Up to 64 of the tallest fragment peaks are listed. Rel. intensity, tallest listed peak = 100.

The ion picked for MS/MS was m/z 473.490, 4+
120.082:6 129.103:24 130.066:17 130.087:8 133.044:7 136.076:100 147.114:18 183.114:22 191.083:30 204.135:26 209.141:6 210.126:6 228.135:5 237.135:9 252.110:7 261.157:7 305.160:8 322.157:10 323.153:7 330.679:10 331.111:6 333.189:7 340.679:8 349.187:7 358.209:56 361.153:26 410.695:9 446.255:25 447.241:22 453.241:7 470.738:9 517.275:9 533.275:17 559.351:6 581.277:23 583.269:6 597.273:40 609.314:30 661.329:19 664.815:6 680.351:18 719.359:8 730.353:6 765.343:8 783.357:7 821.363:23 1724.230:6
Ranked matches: {"QVVHVDC[+57.0215]IM[+15.9949]LAHNPGGK": "high"}
Theoretical neutral mass: 1889.9240 Da
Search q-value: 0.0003
Observed mass: 1889.931 Da
Residues the ladder does not order: Q1-V2, V3-V5, D6-I8, M9-L10, H12-N13
Annotated peaks: y4 = 358.209 | y6 = 609.314 | y2 = 204.135 | b4-H2O = 446.255 | y1-H2O = 129.103 | b7-NH3 = 821.363 | b4-NH3 = 447.241 | b6-NH3 = 661.329 | y7 = 680.351 | y1 = 147.114 | b6-H2O++ = 330.679 | b7-H2O++ = 410.695 | internal-VH = 237.135 | y9++ = 470.738 | y1-NH3 = 130.087 | y6++ = 305.160 | y7++ = 340.679 | immonium C(cam) = 133.044 | y3 = 261.157 | internal-HN = 252.110 | internal-VH-CO = 209.141 | b2-H2O = 210.126 | y12++ = 664.815 | b2 = 228.135

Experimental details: The sample was obtained from Arabidopsis thaliana. Experimental condition: strain: Col-0; genotype: wild type; material: seedlings (cotyledons); treatment: none (no lincomycin); time: 6 days after sowing; extract: soluble protein fraction. Protease for the digest: trypsin. The data come from Q Exactive.